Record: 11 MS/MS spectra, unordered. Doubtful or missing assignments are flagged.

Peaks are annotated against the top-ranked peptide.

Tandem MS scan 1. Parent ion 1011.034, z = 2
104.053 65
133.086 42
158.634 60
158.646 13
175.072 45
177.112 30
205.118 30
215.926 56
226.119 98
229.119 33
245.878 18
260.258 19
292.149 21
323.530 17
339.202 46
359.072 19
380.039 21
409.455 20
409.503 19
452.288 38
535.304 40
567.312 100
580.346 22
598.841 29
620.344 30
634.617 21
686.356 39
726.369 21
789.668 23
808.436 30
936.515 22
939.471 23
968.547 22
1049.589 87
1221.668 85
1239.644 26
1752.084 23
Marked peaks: 567.312 [b(5)], 1049.589 [b(9)], 104.053 [imm(M)], 339.202 [internal IPQ], 452.288 [internal IPQI], 229.119 [b(2)], 205.118 [y(2)], 936.515 [b(8)], 580.346 [internal PQILQ], 292.149 [y(3)]
Rank 1: DIPQILQQIFTSTMLSSV
Chance of being right: 90%
Other candidates: n/a
Backbone bonds with an ion: 6 of 17
Organism: Homo sapiens
Neutral mass: 2020.053 Da
Residues whose order the peaks leave open: D1-I2, P3-I5, L6-Q8, F10-L15, S17-V18

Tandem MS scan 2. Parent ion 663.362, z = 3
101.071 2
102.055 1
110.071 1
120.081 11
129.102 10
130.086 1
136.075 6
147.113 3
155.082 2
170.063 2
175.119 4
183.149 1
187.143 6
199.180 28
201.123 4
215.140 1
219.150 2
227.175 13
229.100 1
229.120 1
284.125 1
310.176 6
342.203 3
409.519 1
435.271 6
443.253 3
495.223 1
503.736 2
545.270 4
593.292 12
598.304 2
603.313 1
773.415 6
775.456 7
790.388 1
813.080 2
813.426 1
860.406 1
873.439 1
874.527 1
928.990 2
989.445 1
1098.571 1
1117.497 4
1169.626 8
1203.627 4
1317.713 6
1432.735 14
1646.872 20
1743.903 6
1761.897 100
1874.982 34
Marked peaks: 1761.897 [y(16)], 1874.982 [y(17)], 199.180 [a(2)], 1646.872 [y(15)], 1432.735 [y(13)], 227.175 [b(2)], 593.292 [y(5)], 129.102 [y(1)-18], 310.176 [y(2)], 136.075 [imm(Y)], 773.415 [y(14)^2+], 1743.903 [y(16)-18], 187.143 [internal TI-28], 1317.713 [y(12)], 201.123 [internal LD-28], 342.203 [b(3)], 147.113 [y(1)], 443.253 [b(4)], 928.990 [y(17)-18^2+], 155.082 [internal PG], 102.055 [imm(E)], 229.120 [internal LD], 130.086 [y(1)-17], 215.140 [internal TI], 284.125 [internal PGE]
Rank 1: ILDTIDIVRDAVAPGEYK
Chance of being right: 99%
Other candidates: n/a
Backbone bonds with an ion: 9 of 17
Organism: Homo sapiens
Neutral mass: 1987.064 Da
Residues whose order the peaks leave open: I7-A13, P14-E16

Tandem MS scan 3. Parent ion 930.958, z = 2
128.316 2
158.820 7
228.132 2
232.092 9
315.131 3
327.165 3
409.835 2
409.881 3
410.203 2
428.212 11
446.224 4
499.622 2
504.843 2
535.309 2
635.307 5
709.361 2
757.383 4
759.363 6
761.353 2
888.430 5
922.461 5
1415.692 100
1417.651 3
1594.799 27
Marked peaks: 1415.692 [y(13)], 428.212 [b(5)-18], 232.092 [b(3)], 888.430 [y(8)], 446.224 [b(5)], 327.165 [b(4)-18]
Rank 1: SGSLTPTESIMSLGTHSR
Chance of being right: 60%
Other candidates: n/a
Neutral mass: 1859.901 Da

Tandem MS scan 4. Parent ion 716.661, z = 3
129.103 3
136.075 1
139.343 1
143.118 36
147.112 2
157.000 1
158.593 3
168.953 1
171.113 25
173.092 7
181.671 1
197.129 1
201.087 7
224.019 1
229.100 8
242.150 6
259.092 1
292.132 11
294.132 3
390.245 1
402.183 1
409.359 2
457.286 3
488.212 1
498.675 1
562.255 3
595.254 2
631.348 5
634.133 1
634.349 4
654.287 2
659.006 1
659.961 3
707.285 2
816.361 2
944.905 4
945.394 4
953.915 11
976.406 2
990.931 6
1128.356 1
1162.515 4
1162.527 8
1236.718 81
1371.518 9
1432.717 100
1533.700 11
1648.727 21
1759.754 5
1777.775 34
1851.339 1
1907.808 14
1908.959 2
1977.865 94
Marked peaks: 1977.865 [y(19)], 143.118 [a(2)], 1777.775 [y(17)], 171.113 [b(2)], 1648.727 [y(16)], 953.915 [y(18)^2+], 1533.700 [y(15)], 1162.527 [y(11)], 201.087 [internal AE], 173.092 [internal AE-28], 242.150 [b(3)], 631.348 [y(6)], 1759.754 [y(17)-18], 944.905 [y(18)-18^2+], 945.394 [y(18)-17^2+], 457.286 [y(4)], 129.103 [y(1)-18], 147.112 [y(1)], 816.361 [y(16)-17^2+], 259.092 [internal EE]
Rank 1: AVAEEDNGSIGEETDSSPGRK
Chance of being right: 90%
Other candidates: n/a
Backbone bonds with an ion: 9 of 20
Organism: Homo sapiens
Neutral mass: 2146.961 Da
Residues whose order the peaks leave open: A1-V2, N7-I10, G11-D15, P18-R20

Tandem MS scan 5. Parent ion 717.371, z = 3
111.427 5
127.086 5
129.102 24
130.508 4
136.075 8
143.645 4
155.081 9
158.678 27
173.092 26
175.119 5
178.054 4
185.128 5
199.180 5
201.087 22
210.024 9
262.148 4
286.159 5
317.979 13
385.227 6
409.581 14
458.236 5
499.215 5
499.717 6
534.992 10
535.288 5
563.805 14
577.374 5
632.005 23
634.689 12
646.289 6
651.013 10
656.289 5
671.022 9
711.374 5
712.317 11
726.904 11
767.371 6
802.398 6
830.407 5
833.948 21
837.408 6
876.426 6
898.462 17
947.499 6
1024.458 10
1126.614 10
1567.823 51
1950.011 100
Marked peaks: 1950.011 [y(19)], 1567.823 [y(15)], 173.092 [a(2)], 129.102 [y(1)-18], 201.087 [b(2)], 833.948 [y(16)^2+], 898.462 [y(17)^2+], 563.805 [y(11)^2+], 726.904 [y(14)^2+], 1126.614 [y(11)], 155.081 [internal GP], 711.374 [p-18^3+], 127.086 [internal GP-28]
Rank 1: AEGPEVDVNLPKADVDISGPK
Chance of being right: 90%
Other candidates: n/a
Backbone bonds with an ion: 6 of 20
Organism: Homo sapiens
Neutral mass: 2149.091 Da
Residues whose order the peaks leave open: A1-E2, G3-P4, V8-L10, P11-K21

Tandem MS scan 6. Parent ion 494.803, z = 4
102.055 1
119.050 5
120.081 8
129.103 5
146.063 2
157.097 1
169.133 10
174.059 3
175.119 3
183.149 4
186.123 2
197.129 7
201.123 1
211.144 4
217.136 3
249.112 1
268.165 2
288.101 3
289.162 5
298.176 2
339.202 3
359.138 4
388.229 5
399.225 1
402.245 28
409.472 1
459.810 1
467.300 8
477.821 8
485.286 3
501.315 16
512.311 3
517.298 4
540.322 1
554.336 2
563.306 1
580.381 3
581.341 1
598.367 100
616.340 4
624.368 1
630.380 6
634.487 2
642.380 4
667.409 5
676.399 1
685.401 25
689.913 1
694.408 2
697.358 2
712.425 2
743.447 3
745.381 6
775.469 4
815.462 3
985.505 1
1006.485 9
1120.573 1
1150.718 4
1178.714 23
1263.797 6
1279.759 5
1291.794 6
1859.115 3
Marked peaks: 598.367 [y(5)], 402.245 [y(3)], 685.401 [y(6)], 1178.714 [b(12)], 501.315 [y(4)], 169.133 [a(2)], 197.129 [b(2)], 1291.794 [b(13)], 1263.797 [a(13)], 289.162 [y(2)], 183.149 [internal PL-28], 1150.718 [a(12)], 211.144 [internal PL], 175.119 [y(1)], 339.202 [internal PLGA], 1859.115 [y(18)-18], 512.311 [b(5)], 268.165 [internal PLG], 712.425 [b(7)], 694.408 [b(7)-18], 298.176 [b(3)], 689.913 [b(14)^2+], 201.123 [internal LS], 399.225 [b(4)]
Rank 1: VPTTLSIKPLGAISPVLNR
Chance of being right: 99%
Other candidates: n/a
Backbone bonds with an ion: 12 of 18
Organism: Homo sapiens
Neutral mass: 1975.183 Da
Residues whose order the peaks leave open: V1-P2, S6-I7, K8-A12

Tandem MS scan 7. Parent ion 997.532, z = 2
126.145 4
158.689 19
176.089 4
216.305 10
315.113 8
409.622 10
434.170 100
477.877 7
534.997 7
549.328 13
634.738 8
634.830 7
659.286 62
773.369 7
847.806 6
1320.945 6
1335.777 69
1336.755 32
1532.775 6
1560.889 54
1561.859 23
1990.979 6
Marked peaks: 434.170 [y(4)], 1335.777 [b(13)], 659.286 [y(6)], 1560.889 [b(15)], 315.113 [internal PGC(cam)]
Rank 1: LRPLLSQLGGNSVPQPGC(cam)T
Chance of being right: 60%
Other candidates: n/a
Neutral mass: 1993.049 Da

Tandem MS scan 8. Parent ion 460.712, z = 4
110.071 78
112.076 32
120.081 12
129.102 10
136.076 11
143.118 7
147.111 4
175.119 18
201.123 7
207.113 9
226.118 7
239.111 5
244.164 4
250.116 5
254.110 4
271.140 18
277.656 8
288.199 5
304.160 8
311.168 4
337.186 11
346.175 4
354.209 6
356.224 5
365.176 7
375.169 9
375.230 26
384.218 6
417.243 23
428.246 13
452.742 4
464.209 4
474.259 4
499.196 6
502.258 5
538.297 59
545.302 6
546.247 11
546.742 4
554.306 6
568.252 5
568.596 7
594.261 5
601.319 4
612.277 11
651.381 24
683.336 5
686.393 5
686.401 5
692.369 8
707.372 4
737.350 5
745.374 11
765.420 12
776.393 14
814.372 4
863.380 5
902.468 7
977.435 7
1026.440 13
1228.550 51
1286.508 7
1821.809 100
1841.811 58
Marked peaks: 110.071 [imm(H)], 1228.550 [y(9)], 417.243 [y(3)], 175.119 [y(1)], 1026.440 [b(8)], 546.247 [y(8)^2+], 136.076 [imm(Y)], 612.277 [b(5)], 375.169 [b(6)^2+], 277.656 [y(4)^2+], 304.160 [y(2)], 1286.508 [b(10)], 977.435 [y(7)], 499.196 [b(4)], 554.306 [y(4)], 594.261 [b(5)-18], 863.380 [b(7)], 568.252 [y(13)^3+], 683.336 [y(5)], 239.111 [b(2)], 814.372 [y(6)]
Rank 1: HTEMIHNYMEHLER
Chance of being right: 99%
Other candidates: n/a
Backbone bonds with an ion: 12 of 13
Organism: Homo sapiens
Neutral mass: 1838.819 Da
Residues whose order the peaks leave open: E3-M4

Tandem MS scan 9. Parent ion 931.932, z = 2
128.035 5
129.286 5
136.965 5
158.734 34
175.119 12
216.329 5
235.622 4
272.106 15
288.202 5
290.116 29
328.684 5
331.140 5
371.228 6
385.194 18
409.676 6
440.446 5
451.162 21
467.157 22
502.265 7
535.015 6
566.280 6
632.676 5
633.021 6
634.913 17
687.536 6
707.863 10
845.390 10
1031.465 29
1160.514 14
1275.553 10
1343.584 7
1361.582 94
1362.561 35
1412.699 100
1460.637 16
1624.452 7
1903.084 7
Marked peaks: 1361.582 [y(12)], 290.116 [b(3)], 1031.465 [y(9)], 385.194 [b(4)-18], 1460.637 [y(13)], 272.106 [b(3)-18], 1160.514 [y(10)], 175.119 [y(1)], 845.390 [y(7)], 502.265 [b(5)], 1343.584 [y(12)-18], 288.202 [y(2)]
Rank 1: AMSLVSNEGEGEQNEIR
Chance of being right: 90%
Other candidates: n/a
Backbone bonds with an ion: 8 of 16
Organism: Homo sapiens
Neutral mass: 1861.849 Da
Residues whose order the peaks leave open: A1-S3, S6-N7, G9-E10, G11-E15

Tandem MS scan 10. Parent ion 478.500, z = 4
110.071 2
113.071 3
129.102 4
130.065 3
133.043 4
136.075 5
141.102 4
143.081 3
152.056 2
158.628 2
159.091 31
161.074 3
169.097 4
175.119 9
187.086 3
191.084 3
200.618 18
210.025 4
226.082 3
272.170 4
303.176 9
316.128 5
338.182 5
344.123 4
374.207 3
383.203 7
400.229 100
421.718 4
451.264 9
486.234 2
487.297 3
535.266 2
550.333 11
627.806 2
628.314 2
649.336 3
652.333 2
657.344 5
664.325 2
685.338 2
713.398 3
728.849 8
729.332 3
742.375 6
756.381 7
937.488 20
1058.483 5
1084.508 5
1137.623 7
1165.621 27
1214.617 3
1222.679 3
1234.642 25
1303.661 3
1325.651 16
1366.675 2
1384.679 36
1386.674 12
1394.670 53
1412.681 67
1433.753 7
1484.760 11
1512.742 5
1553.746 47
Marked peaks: 400.229 [y(4)], 1412.681 [b(11)], 1394.670 [b(11)-18], 1384.679 [a(11)], 159.091 [imm(W)], 1165.621 [b(9)], 200.618 [y(4)^2+], 1325.651 [b(10)], 175.119 [y(1)], 303.176 [y(3)], 383.203 [y(4)-17], 1137.623 [a(9)], 756.381 [b(12)^2+], 657.344 [a(5)], 133.043 [imm(C(cam))], 729.332 [y(7)-17], 685.338 [b(5)]
Rank 1: IRDNWNRPIC(cam)SVPGAR
Chance of being right: 90%
Other candidates: n/a
Backbone bonds with an ion: 7 of 15
Organism: Homo sapiens
Neutral mass: 1909.971 Da
Residues whose order the peaks leave open: I1-W5, N6-I9, G14-A15

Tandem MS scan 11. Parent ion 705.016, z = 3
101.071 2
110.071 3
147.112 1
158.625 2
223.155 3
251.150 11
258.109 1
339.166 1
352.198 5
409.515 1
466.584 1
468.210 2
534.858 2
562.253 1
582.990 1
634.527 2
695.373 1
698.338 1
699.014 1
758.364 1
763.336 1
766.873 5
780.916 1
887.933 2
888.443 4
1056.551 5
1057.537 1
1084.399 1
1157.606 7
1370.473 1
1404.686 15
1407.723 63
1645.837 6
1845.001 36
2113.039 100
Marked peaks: 2113.039 [p], 1404.686 [y(12)], 1645.837 [y(14)], 766.873 [y(13)^2+], 888.443 [y(15)^2+ iso1], 468.210 [b(4)], 101.071 [imm(Q)], 887.933 [y(15)^2+], 339.166 [b(3)], 758.364 [y(13)-17^2+], 699.014 [p-18^3+], 147.112 [y(1)]
Rank 1: (pyro)-QVQELQGQRQEEAMKAEK
Chance of being right: 90%
Other candidates: n/a
Backbone bonds with an ion: 5 of 17
Organism: Homo sapiens
Neutral mass: 2112.026 Da
Residues whose order the peaks leave open: Q1-Q3, G7-E17

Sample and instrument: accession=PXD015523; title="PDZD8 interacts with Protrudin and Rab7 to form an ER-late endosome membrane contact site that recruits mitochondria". Sample origin: Homo sapiens. Proteins were proteolysed with trypsin. Source instrument: Q Exactive Plus. Multiply charged fragments may be listed at their singly charged m/z, since the data were charge-deconvoluted.